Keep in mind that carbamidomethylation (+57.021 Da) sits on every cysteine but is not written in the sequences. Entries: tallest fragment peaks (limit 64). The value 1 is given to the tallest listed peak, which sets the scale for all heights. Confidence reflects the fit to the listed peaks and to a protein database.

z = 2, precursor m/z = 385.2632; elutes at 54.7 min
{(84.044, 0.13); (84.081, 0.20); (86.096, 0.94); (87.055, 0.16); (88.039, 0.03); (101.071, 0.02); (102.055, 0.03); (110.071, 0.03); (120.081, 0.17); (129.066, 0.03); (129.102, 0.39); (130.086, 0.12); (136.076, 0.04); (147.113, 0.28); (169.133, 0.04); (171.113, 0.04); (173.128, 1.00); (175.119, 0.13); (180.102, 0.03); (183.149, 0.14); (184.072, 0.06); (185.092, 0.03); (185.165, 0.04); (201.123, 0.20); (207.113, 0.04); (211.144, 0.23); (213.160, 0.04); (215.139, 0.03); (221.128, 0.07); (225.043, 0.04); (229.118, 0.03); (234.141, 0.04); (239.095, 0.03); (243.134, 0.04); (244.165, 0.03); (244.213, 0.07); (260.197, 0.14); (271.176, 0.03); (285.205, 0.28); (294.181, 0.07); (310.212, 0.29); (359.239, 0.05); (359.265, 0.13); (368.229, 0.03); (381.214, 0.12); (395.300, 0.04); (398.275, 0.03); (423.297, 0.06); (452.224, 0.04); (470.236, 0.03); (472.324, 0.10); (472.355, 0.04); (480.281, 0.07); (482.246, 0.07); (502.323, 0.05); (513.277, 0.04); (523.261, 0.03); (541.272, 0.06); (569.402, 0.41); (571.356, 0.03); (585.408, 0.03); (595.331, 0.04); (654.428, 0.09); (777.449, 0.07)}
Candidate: SIPIVIK 45%; else SIPIVLK 45%
Mass alone cannot separate the I and L versions.
Observed mass: 768.512 Da
Fragment annotation (top candidate): y1 (147.113); y2 (260.197); y3 (359.265); y5 (569.402); y5^2+ (285.205); b2 (201.123); y1-H2O (129.102); y1-NH3 (130.086); a2 (173.128); int(IP-CO) (183.149); int(IV-CO) (185.165); int(IP) (211.144); int(IV) (213.160); int(PIV) (310.212); int(IPIV) (423.297); immonium K-NH3 (84.081); immonium L/I (86.096)

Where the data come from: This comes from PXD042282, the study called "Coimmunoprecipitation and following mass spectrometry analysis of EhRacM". Species: Entamoeba histolytica HM-1:IMSS. Recorded for this sample: strain: HM-1:IMSS; material: trophozoites; genotype: HA-EhRacM overexpression; treatment: DSP crosslinking; medium: BIS medium; extract: anti-HA co-immunoprecipitation eluate. Proteins were proteolysed with trypsin. Mass spectrometer: Orbitrap Fusion Lumos.